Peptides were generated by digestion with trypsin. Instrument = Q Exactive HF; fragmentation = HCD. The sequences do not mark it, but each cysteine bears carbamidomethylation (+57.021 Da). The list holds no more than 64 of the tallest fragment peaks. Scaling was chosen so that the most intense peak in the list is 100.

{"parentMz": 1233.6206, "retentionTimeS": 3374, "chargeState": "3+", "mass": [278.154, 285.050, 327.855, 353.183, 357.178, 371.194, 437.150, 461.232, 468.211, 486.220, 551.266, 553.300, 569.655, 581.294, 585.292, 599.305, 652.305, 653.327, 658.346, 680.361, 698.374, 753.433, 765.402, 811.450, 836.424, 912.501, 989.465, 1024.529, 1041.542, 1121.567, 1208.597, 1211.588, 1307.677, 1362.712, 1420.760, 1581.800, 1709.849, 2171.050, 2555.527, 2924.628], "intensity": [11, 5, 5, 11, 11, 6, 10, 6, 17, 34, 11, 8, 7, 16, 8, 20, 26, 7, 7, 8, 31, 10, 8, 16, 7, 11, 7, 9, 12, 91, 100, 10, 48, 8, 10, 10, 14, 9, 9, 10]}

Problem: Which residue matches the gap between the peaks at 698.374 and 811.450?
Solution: The separation is 113.076, consistent with leucine or isoleucine (L/I) at residue mass 113.084.

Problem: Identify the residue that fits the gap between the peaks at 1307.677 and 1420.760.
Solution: The separation is 113.083, consistent with leucine or isoleucine (L/I) at residue mass 113.084.

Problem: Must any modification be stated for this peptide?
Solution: Nope.

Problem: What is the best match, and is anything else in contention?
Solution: EIQDIVLTEAESVGSSAIFECLVSPSTAITSWMK
Conf.: very likely, 90%

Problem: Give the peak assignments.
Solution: 278.154 is y2, 551.266 is y4, 652.305 is y5, 765.402 is y6, 836.424 is y7, 1024.529 is y9, 1121.567 is y10, 1208.597 is y11, 1307.677 is y12, 1420.760 is y13, 1709.849 is y15, 371.194 is b3, 486.220 is b4, 599.305 is b5, 698.374 is b6, 811.450 is b7, 912.501 is b8, 1041.542 is b9, 353.183 is b3-H2O, 468.211 is b4-H2O, 581.294 is b5-H2O, 680.361 is b6-H2O, 357.178 is int IQD, 437.150 is int FEC